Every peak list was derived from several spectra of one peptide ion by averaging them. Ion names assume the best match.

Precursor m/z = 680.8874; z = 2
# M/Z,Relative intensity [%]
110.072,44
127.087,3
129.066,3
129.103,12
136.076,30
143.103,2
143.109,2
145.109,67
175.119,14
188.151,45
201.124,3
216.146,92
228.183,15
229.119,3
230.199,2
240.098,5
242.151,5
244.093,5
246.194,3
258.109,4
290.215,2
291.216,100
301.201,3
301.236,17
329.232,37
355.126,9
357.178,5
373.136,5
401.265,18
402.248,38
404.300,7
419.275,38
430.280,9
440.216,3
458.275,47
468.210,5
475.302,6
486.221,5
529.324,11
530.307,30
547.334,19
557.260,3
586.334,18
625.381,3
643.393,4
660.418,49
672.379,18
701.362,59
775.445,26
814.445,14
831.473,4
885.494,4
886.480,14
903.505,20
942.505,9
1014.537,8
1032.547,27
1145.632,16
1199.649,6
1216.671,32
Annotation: 145.109 = cleaved tag; 188.151 = a1; 201.124 = int(DL-CO); 216.146 = b1; 229.119 = int(DL); 240.098 = int(EQ-H2O); 242.151 = int(LQ); 244.093 = int(QD); 258.109 = int(EQ); 291.216 = y1; 301.236 = a2; 329.232 = b2; 355.126 = int(EQD-H2O); 357.178 = int(QDL); 373.136 = int(EQD); 401.265 = y2-H2O; 402.248 = y2-NH3; 419.275 = y2; 430.280 = a3; 458.275 = b3; 486.221 = int(IEQD); 529.324 = y3-H2O; 530.307 = y3-NH3; 547.334 = y3; 586.334 = b4; 643.393 = y4-NH3; 660.418 = y4; 672.379 = prec-NH3^2+; 701.362 = b5; 775.445 = y5; 814.445 = b6; 885.494 = y6-H2O; 886.480 = y6-NH3; 903.505 = y6; 942.505 = b7; 1014.537 = y7-H2O; 1032.547 = y7; 1145.632 = y8
First choice: (+144.10)-AIEQDLQQK(+144.10) [0.99]
Mods: an iTRAQ 4-plex tag on the N-terminus and an iTRAQ 4-plex tag on K9 | Matched intensity: 82% | Bond coverage: 8 of 8 | Order not shown by the fragments: none

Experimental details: Sampled organism(s): Plasmodium falciparum. For these spectra the fragmentation method was HCD.